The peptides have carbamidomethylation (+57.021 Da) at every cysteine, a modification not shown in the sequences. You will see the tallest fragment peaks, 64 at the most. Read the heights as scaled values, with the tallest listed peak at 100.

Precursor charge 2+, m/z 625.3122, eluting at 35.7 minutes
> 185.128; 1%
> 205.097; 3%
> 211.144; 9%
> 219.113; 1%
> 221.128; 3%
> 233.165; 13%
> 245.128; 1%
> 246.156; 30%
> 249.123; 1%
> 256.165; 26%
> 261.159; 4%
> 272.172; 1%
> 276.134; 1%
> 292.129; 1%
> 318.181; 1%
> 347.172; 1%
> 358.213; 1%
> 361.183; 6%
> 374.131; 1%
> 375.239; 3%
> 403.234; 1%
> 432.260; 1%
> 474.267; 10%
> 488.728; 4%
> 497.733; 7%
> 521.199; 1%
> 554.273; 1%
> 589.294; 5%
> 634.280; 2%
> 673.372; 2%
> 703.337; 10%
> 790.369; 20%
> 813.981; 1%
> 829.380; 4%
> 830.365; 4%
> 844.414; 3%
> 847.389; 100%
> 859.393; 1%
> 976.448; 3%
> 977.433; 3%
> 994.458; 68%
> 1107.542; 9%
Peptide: AALFGSNDIDAR
Probability: 99%
Elemental formula: C53H84N16O19 | Bond coverage: 9 of 11 | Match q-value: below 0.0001 | From protein: chitin synthase (CTHT_0030070, G0S3N9) | Residues: 822-833 | Residues the ladder does not order: A11-R12
Ion assignments: internal AL = 185.128, internal FG = 205.097, internal LF-CO = 233.165, y2 = 246.156, b3 = 256.165, internal LF = 261.159, internal FGS = 292.129, internal LFG = 318.181, y3 = 361.183, internal GSND = 374.131, a4 = 375.239, b4 = 403.234, y4 = 474.267, y9-H2O^2 = 488.728, y9^2 = 497.733, y10^2 = 554.273, y5 = 589.294, y6 = 703.337, y7 = 790.369, y8-H2O = 829.380, y8-NH3 = 830.365, y8 = 847.389, y9-H2O = 976.448, y9-NH3 = 977.433, y9 = 994.458, y10 = 1107.542

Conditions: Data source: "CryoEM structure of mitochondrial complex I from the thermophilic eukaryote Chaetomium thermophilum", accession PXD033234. This one is from Thermochaetoides thermophila. Experimental condition: material: purified mitochondrial complex I. Proteins were proteolysed with trypsin. Acquired on Orbitrap Fusion Lumos with HCD.